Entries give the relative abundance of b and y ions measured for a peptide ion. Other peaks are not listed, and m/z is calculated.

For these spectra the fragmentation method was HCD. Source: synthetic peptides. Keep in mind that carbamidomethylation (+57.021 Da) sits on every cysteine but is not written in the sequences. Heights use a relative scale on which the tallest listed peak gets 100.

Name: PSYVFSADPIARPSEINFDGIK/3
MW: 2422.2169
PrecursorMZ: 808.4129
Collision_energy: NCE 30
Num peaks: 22
147.11 17 y1
185.09 31 b2
260.20 3 y2
317.22 29 y3
348.16 43 b3
432.25 3 y4
447.22 17 b4
579.31 2 y5
594.29 6 b5
693.36 2 y6
778.93 100 y14 2+
806.44 3 y7
809.40 14 b15 2+
836.44 8 y15 2+
867.39 5 b8
871.96 12 y16 2+
915.47 39 y17 2+
989.01 83 y18 2+
1038.54 30 y19 2+
1119.57 7 y10
1120.07 16 y20 2+
1163.59 20 y21 2+

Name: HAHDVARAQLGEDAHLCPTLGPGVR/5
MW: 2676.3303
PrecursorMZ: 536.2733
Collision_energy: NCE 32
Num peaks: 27
175.12 19 y1
209.10 43 b2
214.63 47 y4 2+
231.10 8 b4 2+
243.15 11 y5 2+
329.50 12 b9 3+
331.21 38 y3
346.16 6 b3
428.26 60 y4
461.19 10 b4
467.56 12 b13 3+
485.28 100 y5
493.75 23 b9 2+
536.93 50 b15 3+
550.29 7 b10 2+
574.62 14 b16 3+
578.80 9 b11 2+
627.96 99 b17 3+
639.34 9 y12 2+
694.00 16 b19 3+
699.41 9 y7
700.84 44 b13 2+
736.36 44 b14 2+
796.47 40 y8
804.88 11 b15 2+
861.43 8 b16 2+
956.50 16 y9

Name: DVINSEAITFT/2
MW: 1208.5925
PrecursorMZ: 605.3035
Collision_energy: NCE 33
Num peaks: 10
120.07 92 y1
215.10 100 b2
267.13 82 y2
328.19 24 b3
368.18 11 y3
442.23 17 b4
529.26 17 b5
658.30 12 b6
729.34 33 b7
842.43 10 b8

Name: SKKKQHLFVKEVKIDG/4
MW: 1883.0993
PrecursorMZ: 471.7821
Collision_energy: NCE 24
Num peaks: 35
191.07 13 y2
216.13 9 b2
300.70 4 b5 2+
330.68 4 y6 2+
333.20 2 b8 3+
344.23 2 b3
366.23 2 b9 3+
369.22 8 b6 2+
394.73 9 y7 2+
408.92 11 b10 3+
425.77 11 b7 2+
428.92 3 y11 3+
432.25 6 y4
444.26 2 y8 2+
451.94 23 b11 3+
471.60 100 y12 3+
484.96 5 b12 3+
499.30 17 b8 2+
514.30 5 y13 3+
517.80 8 y9 2+
527.66 8 b13 3+
531.31 18 y5
548.83 51 b9 2+
557.00 70 y14 3+
565.35 15 b14 3+
574.34 7 y10 2+
599.70 4 y15 3+
600.38 3 b5
603.70 14 b15 3+
612.88 17 b10 2+
642.87 6 y11 2+
660.36 21 y6
677.40 3 b11 2+
770.95 2 y13 2+
788.45 6 y7

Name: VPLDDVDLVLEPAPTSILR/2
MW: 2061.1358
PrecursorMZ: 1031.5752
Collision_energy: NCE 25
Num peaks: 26
175.12 3 y1
197.13 3 b2
288.20 1 y2
310.21 2 b3
425.24 5 b4
540.27 15 b5
639.33 11 b6
686.42 9 y6
754.36 11 b7
757.46 1 y7
854.51 100 y8
867.45 31 b8
966.51 34 b9
982.04 13 y18 2+
983.55 50 y9
1079.60 23 b10
1096.64 70 y10
1195.70 32 y11
1208.64 34 b11
1308.79 9 y12
1376.73 4 b13
1423.82 17 y13
1522.88 3 y14
1637.91 4 y15
1752.94 3 y16
1866.02 3 y17

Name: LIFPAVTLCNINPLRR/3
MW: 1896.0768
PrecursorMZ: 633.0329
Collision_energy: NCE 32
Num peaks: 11
175.12 7 y1
227.18 32 b2
374.24 4 b3
521.78 3 y8 2+
578.32 3 y9 2+
628.85 17 y10 2+
678.38 20 y11 2+
713.90 33 y12 2+
762.43 100 y13 2+
835.96 75 y14 2+
892.50 7 y15 2+

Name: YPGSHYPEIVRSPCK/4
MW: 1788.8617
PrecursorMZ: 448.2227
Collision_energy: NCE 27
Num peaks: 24
147.11 13 y1
261.12 6 b2
271.62 3 b5 2+
307.14 1 y2
353.15 1 b6 2+
362.53 8 y9 3+
373.70 1 y6 2+
416.89 4 y10 3+
430.24 2 y7 2+
462.57 3 y11 3+
462.90 2 b12 3+
494.77 4 y8 2+
510.59 20 y13 3+
542.24 10 b5
542.94 100 y14 3+
624.82 10 y10 2+
693.35 1 y11 2+
693.84 1 b12 2+
736.87 2 y12 2+
746.40 2 y6
765.38 5 y13 2+
859.48 1 y7
988.52 1 y8
1085.58 1 y9

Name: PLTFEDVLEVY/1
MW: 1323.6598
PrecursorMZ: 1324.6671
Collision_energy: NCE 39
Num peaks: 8
182.08 4 y1
211.14 100 b2
281.15 2 y2
312.19 90 b3
459.26 14 b4
588.30 30 b5
703.33 50 b6
802.40 4 b7

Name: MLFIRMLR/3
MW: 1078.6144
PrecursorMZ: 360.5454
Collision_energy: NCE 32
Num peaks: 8
175.12 82 y1
245.13 7 b2
288.20 6 y2
344.72 22 y5 2+
418.25 92 y6 2+
419.24 35 y3
474.79 100 y7 2+
661.39 9 b5

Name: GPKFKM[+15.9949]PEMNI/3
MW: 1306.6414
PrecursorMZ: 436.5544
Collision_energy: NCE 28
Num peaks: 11
132.10 50 y1
155.08 23 b2
246.14 4 y2
279.67 4 b5 2+
283.18 22 b3
430.24 25 b4
466.24 47 b8 2+
531.76 72 b9 2+
558.34 17 b5
588.78 100 b10 2+
705.38 8 b6

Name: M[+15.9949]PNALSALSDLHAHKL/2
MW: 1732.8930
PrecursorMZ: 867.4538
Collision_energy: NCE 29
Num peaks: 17
245.10 44 b2
260.20 29 y2
359.14 21 b3
397.26 39 y3
430.18 45 b4
468.29 33 y4
543.26 38 b5
605.35 20 y5
718.44 26 y6
793.94 19 y15 2+
814.41 27 b8
920.49 30 y8
1033.58 32 y9
1104.62 42 y10
1191.65 100 y11
1304.73 42 y12
1375.77 29 y13

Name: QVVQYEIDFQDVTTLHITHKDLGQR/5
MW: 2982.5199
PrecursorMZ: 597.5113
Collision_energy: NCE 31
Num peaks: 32
175.12 61 y1
228.13 43 b2
285.16 12 y7 3+
327.20 18 b3
427.24 25 y7 2+
455.26 37 b4
473.28 47 y4
477.76 11 y8 2+
507.28 23 y13 3+
534.30 31 y9 2+
540.31 14 y14 3+
578.65 31 y15 3+
588.31 50 y5
602.83 43 y10 2+
618.32 37 b5
621.33 12 y16 3+
659.37 30 y11 2+
670.36 28 y17 3+
708.70 12 y18 3+
709.90 34 y12 2+
716.40 24 y6
747.37 52 b6
760.42 100 y13 2+
809.95 29 y14 2+
853.46 29 y7
860.45 12 b7
867.47 75 y15 2+
931.50 21 y16 2+
954.51 29 y8
975.48 11 b8
1067.60 26 y9
1204.65 11 y10

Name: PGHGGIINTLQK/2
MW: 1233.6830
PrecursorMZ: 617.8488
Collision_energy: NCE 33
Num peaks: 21
147.11 62 y1
155.08 39 b2
275.17 41 y2
292.14 40 b3
349.16 14 b4
373.70 7 b8 2+
388.26 12 y3
406.18 13 b5
424.22 22 b9 2+
489.30 8 y4
519.27 26 b6
540.81 100 y10 2+
569.32 32 y11 2+
603.35 19 y5
632.35 17 b7
716.43 8 y6
746.39 14 b8
847.44 24 b9
886.54 15 y8
943.56 44 y9
960.53 18 b10

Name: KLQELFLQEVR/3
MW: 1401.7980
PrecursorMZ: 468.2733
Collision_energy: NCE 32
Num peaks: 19
175.12 23 y1
242.19 3 b2
250.15 1 b4 2+
266.15 3 y4 2+
274.19 43 y2
306.69 1 b5 2+
322.69 5 y5 2+
370.24 6 b3
380.22 1 b6 2+
396.22 1 y6 2+
403.23 42 y3
499.29 22 b4
531.29 100 y4
612.37 37 b5
644.37 44 y5
759.44 31 b6
791.44 11 y6
872.52 3 b7
904.53 1 y7